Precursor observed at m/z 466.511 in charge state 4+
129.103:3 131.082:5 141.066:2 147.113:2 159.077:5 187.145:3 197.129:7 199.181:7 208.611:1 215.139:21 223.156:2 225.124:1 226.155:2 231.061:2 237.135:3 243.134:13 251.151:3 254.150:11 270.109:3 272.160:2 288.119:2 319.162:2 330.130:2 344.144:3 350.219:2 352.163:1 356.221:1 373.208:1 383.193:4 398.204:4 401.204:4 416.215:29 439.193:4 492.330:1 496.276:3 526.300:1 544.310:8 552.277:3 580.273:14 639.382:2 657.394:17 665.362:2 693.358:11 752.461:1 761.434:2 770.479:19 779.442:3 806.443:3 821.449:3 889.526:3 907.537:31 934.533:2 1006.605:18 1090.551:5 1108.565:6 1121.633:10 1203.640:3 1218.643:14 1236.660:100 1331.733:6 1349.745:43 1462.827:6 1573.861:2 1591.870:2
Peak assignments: y11 (1236.660), y12 (1349.745), y8 (907.537), y4 (416.215), int. TI (215.139), y7 (770.479), y9 (1006.605), y6 (657.394), y11-H2O (1218.643), int. IE (243.134), b3-H2O (254.150), y10 (1121.633), y5 (544.310), int. TI-H2O (197.129), y13 (1462.827), y12-H2O (1331.733), a2 (131.082), b2 (159.077), b4 (401.204), b4-H2O (383.193), y4-H2O (398.204), int. TI-CO (187.145), y1-H2O (129.103), b5-H2O (496.276), y8-H2O (889.526), int. VH (237.135), int. HI (251.151), int. PGD (270.109), int. IN(deam)D (344.144), y14 (1591.870), int. N(deam)D (231.061), int. VHI (350.219), y1 (147.113), y14-H2O (1573.861), y3 (319.162), int. KP (226.155), b3 (272.160), b2-H2O (141.066), int. HI-CO (223.156), int. N(deam)DV (330.130), y6-H2O (639.382), int. HILK (492.330), y7-H2O (752.461), y5-H2O (526.300), int. IEI (356.221), a4 (373.208), int. IE-H2O (225.124), y4++ (208.611), int. DVH (352.163)
Match: GTIEIIN(deam)DVHILKPGDK
Conf.: very strong, 98%
Theoretical neutral mass: 1862.0149 Da | Bonds covered: 14 of 16

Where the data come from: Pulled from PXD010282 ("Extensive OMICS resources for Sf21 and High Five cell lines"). Species in the dataset: Spodoptera frugiperda and Trichoplusia ni. Recorded for this sample: strain: High Five; material: cells; extract: tryptic peptides, high pH reversed-phase prefractionated; method: MaxQuant Andromeda peak list, HCD FTMS. Cleavage enzyme: trypsin. The peak lists were processed by MaxQuant, which moves fragments of known charge to their 1+ m/z.